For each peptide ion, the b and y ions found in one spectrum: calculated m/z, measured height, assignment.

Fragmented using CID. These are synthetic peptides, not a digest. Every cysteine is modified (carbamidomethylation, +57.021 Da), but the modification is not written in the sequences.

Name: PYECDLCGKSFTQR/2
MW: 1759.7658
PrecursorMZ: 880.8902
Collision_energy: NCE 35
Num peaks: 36
261.123 50 b2
303.178 42 y2
390.166 165 b3
404.225 125 y3
412.225 1 y7(2+)
492.240 14 y8(2+)
548.782 108 y9(2+)
550.197 153 b4
551.294 255 y4
562.231 3 b9(2+)
605.747 5 b10(2+)
606.296 35 y10(2+)
638.326 999 y5
665.224 490 b5
679.281 7 b11(2+)
686.311 364 y11(2+)
729.805 5 b12(2+)
750.832 494 y12(2+)
766.421 157 y6
778.308 146 b6
793.834 11 b13(2+)
823.442 885 y7
832.364 463 y13(2+)
938.338 120 b7
983.473 835 y8
995.360 41 b8
1096.557 821 y9
1123.455 341 b9
1210.487 64 b10
1211.584 365 y10
1357.555 83 b11
1371.614 314 y11
1458.603 41 b12
1500.657 126 y12
1586.661 89 b13
1663.720 19 y13

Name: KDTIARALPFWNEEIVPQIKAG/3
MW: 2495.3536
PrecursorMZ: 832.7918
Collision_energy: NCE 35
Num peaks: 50
244.129 10 b2
275.171 45 y3
307.187 5 y6(2+)
343.203 21 b6(2+)
345.177 16 b3
388.255 43 y4
413.263 44 y8(2+)
435.264 30 b8(2+)
458.261 34 b4
516.314 26 y5
529.298 48 b5
542.306 34 y10(2+)
557.324 80 b10(2+)
599.327 54 y11(2+)
613.367 545 y6
650.364 130 b11(2+)
685.399 87 b6
692.367 85 y12(2+)
707.385 125 b12(2+)
712.435 262 y7
756.436 102 b7
771.907 167 b13(2+)
814.428 841 y14(2+)
825.519 47 y8
836.428 72 b14(2+)
869.520 285 b8
892.970 190 b15(2+)
906.488 36 y16(2+)
942.504 999 b16(2+)
954.562 145 y9
966.573 39 b9
984.539 53 y17(2+)
991.031 85 b17(2+)
1020.057 49 y18(2+)
1055.060 153 b18(2+)
1076.599 59 y19(2+)
1083.604 112 y10
1111.602 609 b19(2+)
1113.641 127 b10
1127.123 122 y20(2+)
1175.650 57 b20(2+)
1184.637 231 y21(2+)
1197.647 77 y11
1299.721 57 b11
1383.727 29 y12
1413.764 10 b12
1542.806 13 b13
1627.848 16 y14
1784.933 4 b15
1884.001 4 b16

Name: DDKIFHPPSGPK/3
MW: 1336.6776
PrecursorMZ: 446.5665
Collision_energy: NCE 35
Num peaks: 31
147.113 13 y1
180.082 1 b3(2+)
231.061 44 b2
243.140 10 y5(2+)
244.166 16 y2
291.666 999 y6(2+)
301.187 6 y3
310.158 2 b5(2+)
359.156 15 b3
360.195 72 y7(2+)
378.687 237 b6(2+)
388.219 23 y4
427.214 33 b7(2+)
472.240 36 b4
475.740 2 b8(2+)
485.272 205 y5
490.272 253 y9(2+)
519.256 3 b9(2+)
547.767 102 b10(2+)
554.319 236 y10(2+)
582.325 565 y6
596.293 46 b11(2+)
611.833 28 y11(2+)
619.309 44 b5
719.383 10 y7
756.367 335 b6
853.420 3 b7
866.452 10 y8
979.536 2 y9
1037.505 1 b9
1094.526 5 b10

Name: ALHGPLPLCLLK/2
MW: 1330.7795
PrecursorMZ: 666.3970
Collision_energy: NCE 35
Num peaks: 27
260.197 19 y2
295.176 4 b6(2+)
322.187 118 b3
372.228 3 y6(2+)
373.281 19 y3
379.209 111 b4
400.245 5 b8(2+)
476.262 12 b5
477.296 9 y8(2+)
480.260 24 b9(2+)
505.807 17 y9(2+)
533.312 31 y4
536.802 51 b10(2+)
574.336 999 y10(2+)
589.346 58 b6
630.878 71 y11(2+)
646.396 28 y5
686.398 12 b7
743.448 87 y6
799.482 37 b8
856.532 33 y7
953.585 344 y8
959.513 20 b9
1010.607 527 y9
1072.597 59 b10
1147.666 8 y10
1185.681 55 b11

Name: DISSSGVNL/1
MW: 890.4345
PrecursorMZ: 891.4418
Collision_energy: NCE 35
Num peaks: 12
316.150 12 b3
345.213 9 y3
402.235 20 y4
403.182 10 b4
489.267 92 y5
490.214 30 b5
547.236 110 b6
576.299 145 y6
646.304 999 b7
663.331 320 y7
760.347 328 b8
776.415 9 y8

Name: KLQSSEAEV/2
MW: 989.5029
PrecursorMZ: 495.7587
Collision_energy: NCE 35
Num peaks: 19
229.142 105 b4(2+)
242.186 18 b2
247.129 69 y2
272.658 1 b5(2+)
318.166 53 y3
337.179 4 b6(2+)
370.245 248 b3
372.698 47 b7(2+)
437.219 842 b8(2+)
447.209 61 y4
457.277 49 b4
534.241 35 y5
544.309 47 b5
621.273 152 y6
673.352 142 b6
744.389 275 b7
749.331 36 y7
862.415 6 y8
873.431 999 b8

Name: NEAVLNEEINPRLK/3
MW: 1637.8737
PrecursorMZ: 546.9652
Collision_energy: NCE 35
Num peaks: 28
208.653 1 y3(2+)
244.093 180 b2
257.179 2 y4(2+)
260.197 1 y2
314.200 4 y5(2+)
315.130 122 b3
370.742 7 y6(2+)
414.198 74 b4
416.298 6 y3
435.264 10 y7(2+)
499.785 17 y8(2+)
527.282 16 b5
556.807 110 y9(2+)
627.394 8 y5
641.325 2 b6
662.883 320 y11(2+)
690.349 8 b12(2+)
698.401 999 y12(2+)
740.478 4 y6
746.891 6 b13(2+)
762.923 53 y13(2+)
770.368 2 b7
869.520 2 y7
899.411 2 b8
998.563 1 y8
1012.495 1 b9
1112.606 1 y9
1126.537 1 b10

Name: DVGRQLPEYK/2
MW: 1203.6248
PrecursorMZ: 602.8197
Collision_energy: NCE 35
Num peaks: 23
215.103 4 b2
272.124 1 b3
310.176 409 y2
325.181 1 y5(2+)
335.188 2 b6(2+)
383.714 8 b7(2+)
428.225 24 b4
439.219 21 y3
448.235 16 b8(2+)
467.261 4 y7(2+)
495.772 71 y8(2+)
529.767 23 b9(2+)
536.271 334 y4
545.306 999 y9(2+)
556.284 34 b5
649.356 18 y5
669.368 412 b6
766.421 23 b7
777.414 20 y6
895.463 858 b8
933.515 1 y7
990.537 29 y8
1058.526 184 b9

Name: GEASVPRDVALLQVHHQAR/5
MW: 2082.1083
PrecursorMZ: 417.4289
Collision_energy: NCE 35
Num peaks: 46
171.096 26 y4(3+)
175.119 41 y1
187.071 999 b2
216.782 26 y5(3+)
246.156 27 y2
249.805 13 y6(3+)
256.140 48 y4(2+)
258.108 164 b3
292.491 48 y7(3+)
324.670 167 y5(2+)
330.186 223 y8(3+)
345.140 44 b4
349.185 70 b7(2+)
367.881 237 y9(3+)
374.204 331 y6(2+)
374.215 331 y3
391.560 139 y10(3+)
438.233 774 y7(2+)
444.209 28 b5
456.233 99 b9(2+)
462.925 33 y12(3+)
491.751 133 b10(2+)
494.775 915 y8(2+)
511.274 70 y4
514.959 35 y13(3+)
551.317 323 y9(2+)
570.641 86 b16(3+)
586.836 220 y10(2+)
609.343 451 y16(3+)
613.327 40 b17(3+)
636.370 11 y11(2+)
648.332 19 y5
693.884 16 y12(2+)
697.363 11 b7
718.399 2 b14(2+)
747.401 5 y6
771.934 4 y13(2+)
786.928 1 b15(2+)
812.390 3 b8
820.461 7 y14(2+)
855.458 4 b16(2+)
875.459 1 y7
911.458 3 b9
949.029 1 y17(2+)
982.495 23 b10
1095.579 4 b11

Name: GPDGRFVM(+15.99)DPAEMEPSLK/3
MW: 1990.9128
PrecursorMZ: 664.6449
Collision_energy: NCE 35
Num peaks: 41
242.119 69 b5(2+)
260.197 24 y2
270.108 51 b3
287.166 28 y5(2+)
327.130 63 b4
347.229 42 y3
365.188 38 b7(2+)
417.207 51 y7(2+)
444.282 306 y4
483.231 110 b5
496.219 473 b9(2+)
501.252 581 y9(2+)
544.745 54 b10(2+)
558.766 217 y10(2+)
573.324 302 y5
580.264 474 b11(2+)
630.299 212 b6
632.283 660 y11(2+)
644.785 999 b12(2+)
704.365 607 y6
710.305 257 b13(2+)
729.368 307 b7
755.352 110 y13(2+)
774.827 240 b14(2+)
823.353 65 b15(2+)
833.402 473 y14(2+)
833.407 473 y7
861.913 134 y15(2+)
866.869 135 b16(2+)
876.403 126 b8
904.444 244 y8
919.427 240 y16(2+)
923.411 226 b17(2+)
991.430 292 b9
1001.497 367 y9
1088.483 28 b10
1116.524 111 y10
1159.520 27 b11
1263.560 12 y11
1288.563 22 b12
1548.646 5 b14

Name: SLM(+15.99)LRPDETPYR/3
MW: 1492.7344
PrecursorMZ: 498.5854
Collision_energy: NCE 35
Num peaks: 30
175.119 9 y1
201.123 93 b2
218.121 12 y3(2+)
268.645 8 y4(2+)
309.176 70 b5(2+)
333.166 3 y5(2+)
338.182 7 y2
348.159 28 b3
357.702 5 b6(2+)
390.680 4 y6(2+)
415.215 16 b7(2+)
435.235 71 y3
439.206 96 y7(2+)
461.243 26 b4
479.737 136 b8(2+)
517.257 111 y8(2+)
530.261 53 b9(2+)
536.283 25 y4
573.799 464 y9(2+)
617.344 55 b5
647.316 999 y10(2+)
660.319 10 b11(2+)
665.325 25 y5
703.858 8 y11(2+)
714.397 2 b6
780.352 6 y6
829.424 3 b7
877.405 45 y7
958.466 3 b8
1059.514 3 b9

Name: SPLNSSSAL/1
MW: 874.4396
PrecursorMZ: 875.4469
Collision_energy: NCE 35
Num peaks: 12
290.171 15 y3
298.176 76 b3
377.203 40 y4
412.219 452 b4
464.235 203 y5
499.251 312 b5
578.278 485 y6
586.283 211 b6
673.315 427 b7
691.362 668 y7
744.352 999 b8
788.415 134 y8

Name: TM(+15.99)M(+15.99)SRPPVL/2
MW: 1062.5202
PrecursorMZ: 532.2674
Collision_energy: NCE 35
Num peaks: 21
231.170 16 y2
249.090 131 b2
291.192 1 y5(2+)
320.133 4 b5(2+)
328.223 16 y3
368.659 25 b6(2+)
396.126 31 b3
408.226 48 y7(2+)
417.186 103 b7(2+)
425.276 649 y4
466.720 999 b8(2+)
481.744 128 y8(2+)
483.158 30 b4
581.377 60 y5
639.259 461 b5
668.409 131 y6
736.312 8 b6
815.444 413 y7
833.364 3 b7
932.433 30 b8
962.480 5 y8

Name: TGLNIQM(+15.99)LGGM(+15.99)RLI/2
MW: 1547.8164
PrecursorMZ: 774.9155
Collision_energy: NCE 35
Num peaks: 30
245.186 7 y2
272.160 13 b3
386.203 133 b4
388.228 6 y7(2+)
401.287 113 y3
461.746 2 y8(2+)
499.287 153 b5
525.775 50 y9(2+)
548.323 68 y4
582.317 30 y10(2+)
605.344 189 y5
627.346 75 b6
639.339 119 y11(2+)
652.826 355 b12(2+)
662.365 723 y6
695.881 679 y12(2+)
709.368 999 b13(2+)
724.392 119 y13(2+)
775.449 1 y7
887.466 193 b8
922.485 508 y8
944.487 41 b9
1001.508 9 b10
1050.543 888 y9
1148.544 39 b11
1163.628 198 y10
1277.670 76 y11
1304.645 12 b12
1390.755 3 y12
1417.729 2 b13